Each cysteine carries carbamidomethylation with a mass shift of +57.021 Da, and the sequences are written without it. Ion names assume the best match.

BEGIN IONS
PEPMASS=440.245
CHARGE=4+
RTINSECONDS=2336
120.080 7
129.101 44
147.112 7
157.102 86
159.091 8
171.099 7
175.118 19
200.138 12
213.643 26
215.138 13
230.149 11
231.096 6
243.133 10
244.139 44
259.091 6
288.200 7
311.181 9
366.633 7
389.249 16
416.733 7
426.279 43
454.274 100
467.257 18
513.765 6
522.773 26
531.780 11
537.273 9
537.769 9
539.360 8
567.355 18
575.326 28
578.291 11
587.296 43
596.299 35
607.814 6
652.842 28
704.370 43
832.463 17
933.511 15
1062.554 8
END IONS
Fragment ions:
- 175.118: y(1)
- 288.200: y(2)
- 389.249: y(3)
- 575.326: y(4)
- 704.370: y(5)
- 832.463: y(6)
- 416.733: y(6)++
- 933.511: y(7)
- 467.257: y(7)++
- 1062.554: y(8)
- 531.780: y(8)++
- 596.299: y(9)++
- 652.842: y(10)++
- 244.139: b(2)
- 171.099: b(3)++
- 454.274: b(4)
- 567.355: b(5)
- 522.773: y(8)-H2O++
- 587.296: y(9)-H2O++
- 426.279: a(4)
- 539.360: a(5)
- 215.138: TL internal
- 230.149: TK internal
- 231.096: ET internal
- 243.133: LE internal
- 259.091: EE internal
- 159.091: W immonium
Candidate: RSPILEETKEWTLR
Confidence: 99%
Other candidates: nothing close
Modifications: none | Monoisotopic mass: 1756.9472 Da | Matched intensity: 71% | Cleavages seen: 12 of 13 | Residues whose order the peaks leave open: R1-S2

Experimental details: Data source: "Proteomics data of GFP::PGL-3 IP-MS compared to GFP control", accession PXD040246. Species: Caenorhabditis elegans. Peptides were produced with trypsin as the protease. Mass spectrometer Orbitrap Exploris 480, fragmentation HCD.